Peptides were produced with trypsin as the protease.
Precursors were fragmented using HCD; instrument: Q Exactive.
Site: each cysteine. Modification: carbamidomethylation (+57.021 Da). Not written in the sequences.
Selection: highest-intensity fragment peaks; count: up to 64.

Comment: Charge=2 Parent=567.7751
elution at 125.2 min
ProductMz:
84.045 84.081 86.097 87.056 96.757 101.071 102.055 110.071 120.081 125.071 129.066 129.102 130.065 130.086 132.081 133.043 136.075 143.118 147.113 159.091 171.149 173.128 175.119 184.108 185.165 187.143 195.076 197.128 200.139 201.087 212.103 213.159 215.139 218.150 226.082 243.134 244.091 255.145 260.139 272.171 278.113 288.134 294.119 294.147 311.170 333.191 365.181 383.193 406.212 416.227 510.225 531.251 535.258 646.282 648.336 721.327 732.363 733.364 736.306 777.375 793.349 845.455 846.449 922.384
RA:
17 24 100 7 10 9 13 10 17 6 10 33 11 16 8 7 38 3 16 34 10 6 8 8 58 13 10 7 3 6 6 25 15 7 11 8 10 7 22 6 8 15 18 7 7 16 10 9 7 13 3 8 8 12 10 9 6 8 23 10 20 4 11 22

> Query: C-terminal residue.
Arginine, written R.

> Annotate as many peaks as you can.
84.045 (imm E-H2O), 86.097 (imm L/I), 102.055 (imm E), 120.081 (imm F), 175.119 (y1), 185.165 (a2), 213.159 (b2), 255.145 (y2-NH3), 272.171 (y2), 416.227 (y4), 531.251 (y5), 646.282 (y6), 793.349 (y7), 922.384 (y8)

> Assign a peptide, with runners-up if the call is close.
VLEFDDGSPR [very high, 99%]

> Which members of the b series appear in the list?
b2.